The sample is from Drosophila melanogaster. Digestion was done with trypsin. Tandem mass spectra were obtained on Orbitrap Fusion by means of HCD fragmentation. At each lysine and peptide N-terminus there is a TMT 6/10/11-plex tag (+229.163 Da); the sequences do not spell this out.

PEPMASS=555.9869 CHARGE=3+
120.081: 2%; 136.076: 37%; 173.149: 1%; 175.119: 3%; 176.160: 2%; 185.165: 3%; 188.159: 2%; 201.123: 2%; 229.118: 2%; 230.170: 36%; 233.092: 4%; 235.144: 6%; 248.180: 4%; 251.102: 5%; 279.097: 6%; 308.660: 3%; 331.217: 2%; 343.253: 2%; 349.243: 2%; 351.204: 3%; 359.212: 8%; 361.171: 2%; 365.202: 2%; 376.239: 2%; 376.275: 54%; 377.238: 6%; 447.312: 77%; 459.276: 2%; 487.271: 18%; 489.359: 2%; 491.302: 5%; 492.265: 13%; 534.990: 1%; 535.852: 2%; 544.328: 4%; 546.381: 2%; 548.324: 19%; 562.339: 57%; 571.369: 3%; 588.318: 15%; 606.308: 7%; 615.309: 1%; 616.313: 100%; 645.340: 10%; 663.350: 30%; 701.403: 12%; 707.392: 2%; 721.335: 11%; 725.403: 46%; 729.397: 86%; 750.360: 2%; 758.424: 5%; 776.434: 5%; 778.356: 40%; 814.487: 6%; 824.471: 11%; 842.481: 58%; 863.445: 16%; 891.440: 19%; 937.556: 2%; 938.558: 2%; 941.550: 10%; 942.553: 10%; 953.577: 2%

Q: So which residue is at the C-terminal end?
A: Lysine (K).

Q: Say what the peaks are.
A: {"immonium Y": 136.076, "whole tag": 230.170, "internal-YD-CO": 251.102, "internal-YD": 279.097, "a1": 331.217, "b1": 359.212, "y1": 376.275, "y2": 447.312, "a2": 459.276, "b2": 487.271, "y3-H2O": 544.328, "y3": 562.339, "a3": 588.318, "b3": 616.313, "a4": 701.403, "y4-H2O": 707.392, "y4": 725.403, "b4": 729.397, "a5": 814.487, "y5": 824.471, "b5": 842.481, "y6": 937.556, "y6 isotope": 938.558, "b6": 941.550, "b6 isotope": 942.553}

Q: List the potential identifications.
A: EQEILVYDAK - 99%

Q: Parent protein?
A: Protein hook (hook, Q24185), residues 570 to 579.

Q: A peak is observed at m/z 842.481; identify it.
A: m/z 842.481 = b5; the first 5 residues (EQEIL), charge 1+.

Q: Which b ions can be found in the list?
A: b1, b2, b3, b4, b5 and b6.